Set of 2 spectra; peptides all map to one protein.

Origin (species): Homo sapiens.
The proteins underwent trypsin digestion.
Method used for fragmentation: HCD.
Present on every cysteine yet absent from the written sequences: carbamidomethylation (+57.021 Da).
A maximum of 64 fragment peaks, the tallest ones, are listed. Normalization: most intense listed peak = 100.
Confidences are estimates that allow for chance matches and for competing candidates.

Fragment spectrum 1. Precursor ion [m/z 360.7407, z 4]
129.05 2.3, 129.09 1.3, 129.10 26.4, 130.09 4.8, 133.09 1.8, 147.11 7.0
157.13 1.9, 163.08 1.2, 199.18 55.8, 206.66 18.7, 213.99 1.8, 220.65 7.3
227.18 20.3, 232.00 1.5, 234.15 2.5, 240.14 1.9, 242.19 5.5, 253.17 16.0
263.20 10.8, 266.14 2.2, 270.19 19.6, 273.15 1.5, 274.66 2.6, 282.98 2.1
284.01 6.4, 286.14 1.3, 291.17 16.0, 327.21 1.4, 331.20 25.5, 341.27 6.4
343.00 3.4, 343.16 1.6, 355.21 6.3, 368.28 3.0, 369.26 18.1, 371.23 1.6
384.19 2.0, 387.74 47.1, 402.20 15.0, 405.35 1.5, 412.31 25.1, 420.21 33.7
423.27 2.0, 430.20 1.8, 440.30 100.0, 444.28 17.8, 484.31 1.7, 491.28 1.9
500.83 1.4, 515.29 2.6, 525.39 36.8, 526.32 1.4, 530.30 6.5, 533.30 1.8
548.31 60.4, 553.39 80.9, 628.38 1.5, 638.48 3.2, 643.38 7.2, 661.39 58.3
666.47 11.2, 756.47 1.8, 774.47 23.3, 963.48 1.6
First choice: IRVAIILLKEGSK (99%)
Peak assignments:
- y1, 147.11
- y2, 234.15
- y3, 291.17
- y4, 420.21
- y5, 548.31
- y5(2+), 274.66
- y6, 661.39
- y6(2+), 331.20
- y7, 774.47
- y7(2+), 387.74
- y8(2+), 444.28
- y9(2+), 500.83
- b2, 270.19
- b3, 369.26
- b4, 440.30
- b4(2+), 220.65
- b5, 553.39
- b6, 666.47
- y1-18, 129.10
- y1-17, 130.09
- y3-18, 273.15
- y4-18, 402.20
- y5-18, 530.30
- y5-17(2+), 266.14
- y6-18, 643.38
- y7-18, 756.47
- b2-17, 253.17
- b4-17, 423.27
- a3, 341.27
- a4, 412.31
- a5, 525.39
- a6, 638.48
- II-28 internal, 199.18
- II internal, 227.18
- LK internal, 242.19
- RVA internal, 327.21
- LKE internal, 371.23
- LLKE internal, 484.31

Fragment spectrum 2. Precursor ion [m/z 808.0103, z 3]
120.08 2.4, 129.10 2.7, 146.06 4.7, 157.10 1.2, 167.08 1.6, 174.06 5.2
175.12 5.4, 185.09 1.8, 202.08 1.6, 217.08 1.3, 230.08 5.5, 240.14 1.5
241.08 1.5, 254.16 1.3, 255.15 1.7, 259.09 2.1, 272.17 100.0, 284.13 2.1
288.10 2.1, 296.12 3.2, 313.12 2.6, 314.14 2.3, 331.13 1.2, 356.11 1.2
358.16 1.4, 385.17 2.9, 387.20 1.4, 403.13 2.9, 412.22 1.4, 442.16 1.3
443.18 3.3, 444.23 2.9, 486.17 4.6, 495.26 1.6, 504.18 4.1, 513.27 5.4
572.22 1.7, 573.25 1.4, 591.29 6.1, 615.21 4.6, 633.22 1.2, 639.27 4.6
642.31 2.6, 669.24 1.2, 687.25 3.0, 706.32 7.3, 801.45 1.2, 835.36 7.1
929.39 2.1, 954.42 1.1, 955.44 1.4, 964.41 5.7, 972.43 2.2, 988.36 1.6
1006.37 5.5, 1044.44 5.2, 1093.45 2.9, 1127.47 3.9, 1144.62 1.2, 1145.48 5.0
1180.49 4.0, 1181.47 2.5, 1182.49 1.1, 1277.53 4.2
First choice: [Acetyl]-MNDTEKPADTPSEEEDFGDPR (99%)
Peak assignments:
- y1, 175.12
- y2, 272.17
- y3, 387.20
- y4, 444.23
- y5, 591.29
- y6, 706.32
- y7, 835.36
- y8, 964.41
- y9, 1093.45
- y10, 1180.49
- y11, 1277.53
- y11(2+), 639.27
- b1, 174.06
- b2, 288.10
- b3, 403.13
- b4, 504.18
- b5, 633.22
- b9, 1044.44
- b10, 1145.48
- b10(2+), 573.25
- y2-18, 254.16
- y2-17, 255.15
- b4-18, 486.17
- b5-18, 615.21
- b10-18, 1127.47
- a1, 146.06
- PS-28 internal, 157.10
- PS-18 internal, 167.08
- PS internal, 185.09
- ND-28 internal, 202.08
- DT internal, 217.08
- ND internal, 230.08
- EE-18 internal, 241.08
- EE internal, 259.09
- PAD internal, 284.13
- DTP-18 internal, 296.12
- NDT-18 internal, 313.12
- DTP internal, 314.14
- NDT internal, 331.13
- PADT internal, 385.17
- KPAD internal, 412.22
- PSEE internal, 443.18
- PSEEE internal, 572.22
- PSEEED internal, 687.25
- Imm-F, 120.08

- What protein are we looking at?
  Choline transporter-like protein 5 (SLC44A5, Q8NCS7).

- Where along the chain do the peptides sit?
  MNDTEKPADTPSEEEDFGDPR (1-21), IRVAIILLKEGSK (350-362).

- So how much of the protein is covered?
  Residue count: 34 covered of 719 total (5%).